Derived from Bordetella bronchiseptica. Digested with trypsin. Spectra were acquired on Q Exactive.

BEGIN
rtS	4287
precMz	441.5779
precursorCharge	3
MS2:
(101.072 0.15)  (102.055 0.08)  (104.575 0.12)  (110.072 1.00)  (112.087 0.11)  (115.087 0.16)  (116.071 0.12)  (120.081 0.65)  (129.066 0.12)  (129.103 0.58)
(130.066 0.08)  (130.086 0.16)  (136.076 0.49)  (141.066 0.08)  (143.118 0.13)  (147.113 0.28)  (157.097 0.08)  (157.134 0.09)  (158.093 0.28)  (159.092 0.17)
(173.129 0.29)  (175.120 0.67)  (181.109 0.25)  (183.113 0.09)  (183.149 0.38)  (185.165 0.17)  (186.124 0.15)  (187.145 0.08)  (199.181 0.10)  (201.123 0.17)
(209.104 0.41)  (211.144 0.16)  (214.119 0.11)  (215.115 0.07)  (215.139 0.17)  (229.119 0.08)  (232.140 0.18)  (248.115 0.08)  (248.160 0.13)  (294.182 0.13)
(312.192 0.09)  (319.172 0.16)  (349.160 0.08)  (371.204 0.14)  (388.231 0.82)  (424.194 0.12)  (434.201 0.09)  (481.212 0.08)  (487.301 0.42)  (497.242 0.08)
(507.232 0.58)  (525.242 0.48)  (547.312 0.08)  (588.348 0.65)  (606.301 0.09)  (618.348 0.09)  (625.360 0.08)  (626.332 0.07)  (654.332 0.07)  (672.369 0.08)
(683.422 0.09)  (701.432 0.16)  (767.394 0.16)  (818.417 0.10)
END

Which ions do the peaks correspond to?
175.120,y1
388.231,y4
487.301,y5
588.348,y6
701.432,y7
209.104,b2
424.194,b5
525.242,b6
158.093,y1-17
371.204,y4-17
683.422,y7-18
248.115,b3-18
349.160,b4-18
507.232,b6-18
818.417,b9-18
181.109,a2
101.072,AG-28 internal
129.066,AG internal
129.103,VG-28 internal
157.097,VG internal
173.129,TV-28 internal
183.113,TV-18 internal
183.149,PL-28 internal
187.145,LT-28 internal
201.123,TV internal
211.144,PL internal
214.119,VGG internal
215.139,LT internal
294.182,TPL-18 internal
312.192,TPL internal
110.072,immonium H
112.087,immonium R-17

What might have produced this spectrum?
HAGTGTPLTVGGVR (almost certain)